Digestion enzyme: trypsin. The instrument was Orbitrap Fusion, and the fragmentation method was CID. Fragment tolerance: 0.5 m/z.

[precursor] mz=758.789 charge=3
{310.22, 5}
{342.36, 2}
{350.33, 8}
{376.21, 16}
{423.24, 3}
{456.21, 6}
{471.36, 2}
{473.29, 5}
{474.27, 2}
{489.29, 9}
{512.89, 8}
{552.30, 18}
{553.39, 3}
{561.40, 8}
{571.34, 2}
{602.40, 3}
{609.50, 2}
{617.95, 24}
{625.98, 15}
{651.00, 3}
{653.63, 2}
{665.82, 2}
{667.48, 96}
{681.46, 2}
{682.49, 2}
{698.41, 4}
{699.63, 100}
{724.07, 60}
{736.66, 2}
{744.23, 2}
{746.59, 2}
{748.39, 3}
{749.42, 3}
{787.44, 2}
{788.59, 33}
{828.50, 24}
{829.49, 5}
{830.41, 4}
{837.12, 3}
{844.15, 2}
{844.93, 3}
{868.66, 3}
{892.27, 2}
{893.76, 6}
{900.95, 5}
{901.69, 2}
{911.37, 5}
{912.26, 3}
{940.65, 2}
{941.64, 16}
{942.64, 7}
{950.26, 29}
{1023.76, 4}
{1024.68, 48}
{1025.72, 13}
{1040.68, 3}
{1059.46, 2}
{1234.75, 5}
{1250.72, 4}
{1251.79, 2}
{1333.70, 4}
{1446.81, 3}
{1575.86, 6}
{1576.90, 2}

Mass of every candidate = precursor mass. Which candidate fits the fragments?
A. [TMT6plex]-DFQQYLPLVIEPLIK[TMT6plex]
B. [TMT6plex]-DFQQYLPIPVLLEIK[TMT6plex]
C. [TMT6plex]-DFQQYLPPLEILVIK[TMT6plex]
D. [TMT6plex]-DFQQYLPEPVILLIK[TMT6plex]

Answer: A, [TMT6plex]-DFQQYLPLVIEPLIK[TMT6plex]. Count of matched b and y ions: 20 for A, 15 for B, 10 for C and 13 for D.

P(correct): 0.99
Matched peaks: y(4)++ at 350.33 | y(1)+ at 376.21 | y(2)+ at 489.29 | b(6)++ at 512.89 | b(7)-H2O++ at 552.30 | b(7)++ at 561.40 | b(8)++ at 617.95 | y(9)++ at 625.98 | b(9)++ at 667.48 | y(4)-H2O+ at 681.46 | y(4)+ at 699.63 | b(10)++ at 724.07 | b(4)+ at 748.39 | b(11)++ at 788.59 | y(5)+ at 828.50 | y(5)+ isotope at 829.49 | b(12)++ at 837.12 | b(13)++ at 893.76 | b(5)+ at 911.37 | b(5)+ isotope at 912.26 | y(6)+ at 941.64 | y(6)+ isotope at 942.64 | b(14)++ at 950.26 | y(7)-NH3+ at 1023.76 | b(6)+ at 1024.68 | b(6)+ isotope at 1025.72 | y(7)+ at 1040.68 | b(8)+ at 1234.75 | y(9)+ at 1250.72 | y(9)+ isotope at 1251.79 | b(9)+ at 1333.70 | b(10)+ at 1446.81 | b(11)+ at 1575.86 | b(11)+ isotope at 1576.90